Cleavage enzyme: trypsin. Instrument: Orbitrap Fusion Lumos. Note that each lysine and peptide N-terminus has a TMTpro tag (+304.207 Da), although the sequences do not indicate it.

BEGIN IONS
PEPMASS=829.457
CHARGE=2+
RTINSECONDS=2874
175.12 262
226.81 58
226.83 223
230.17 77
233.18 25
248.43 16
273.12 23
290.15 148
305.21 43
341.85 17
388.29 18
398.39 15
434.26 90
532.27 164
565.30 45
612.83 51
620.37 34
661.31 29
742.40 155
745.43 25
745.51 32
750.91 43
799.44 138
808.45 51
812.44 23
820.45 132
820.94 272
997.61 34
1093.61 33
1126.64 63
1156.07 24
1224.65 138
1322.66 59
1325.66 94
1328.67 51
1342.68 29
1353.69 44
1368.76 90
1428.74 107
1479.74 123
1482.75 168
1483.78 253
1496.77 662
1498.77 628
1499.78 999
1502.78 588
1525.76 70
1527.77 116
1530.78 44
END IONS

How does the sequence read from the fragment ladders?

Precursor at m/z 829.457 and 2+, hence neutral mass 1656.899 Da.

y series, C-terminal residue first, counted from water plus a proton (19.018):
y1 175.12: +156.10 = R
y2 290.15: +115.03 = D
y4 532.27: +242.12 = a gap (could be E + L/I, or N + Q, in either order)
y5 661.31: +129.04 = E
y6 1093.61: +432.30 = K(+304.21)
y7 1224.65: +131.04 = M
Gap from the last y ion to MH+: 433.26 = E with the terminal +304.21

b series, reading in from the N-terminus, initial value a proton (1.007):
b1 434.26: +433.25 = E with the terminal +304.21
b2 565.30: +131.04 = M
b3 997.61: +432.31 = K(+304.21)
b4 1126.64: +129.03 = E
b6 1368.76: +242.12 = a gap (could be E + L/I, or N + Q, in either order)
b7 1483.78: +115.02 = D
Between the last b ion and the whole peptide (MH+ - H2O): 156.12 = R

So far the sequence reads EMKE[gap 242.12]DR, with masses in place of the unread parts.

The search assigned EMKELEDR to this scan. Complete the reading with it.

LE accounts for the 242.12 gap (calc. 242.127).
Peptide mass: 1656.900 Da (calculated).

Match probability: 99%
Fragment assignments: 175.12: y1, 290.15: y2, 532.27: y4, 661.31: y5, 1093.61: y6, 1224.65: y7, 612.83: y7^2+, 434.26: b1, 565.30: b2, 997.61: b3, 1126.64: b4, 620.37: b5^2+, 1368.76: b6, 1483.78: b7, 742.40: b7^2+, 273.12: y2-17, 820.45: precursor-18^2+, 820.94: precursor-17^2+, 305.21: whole tag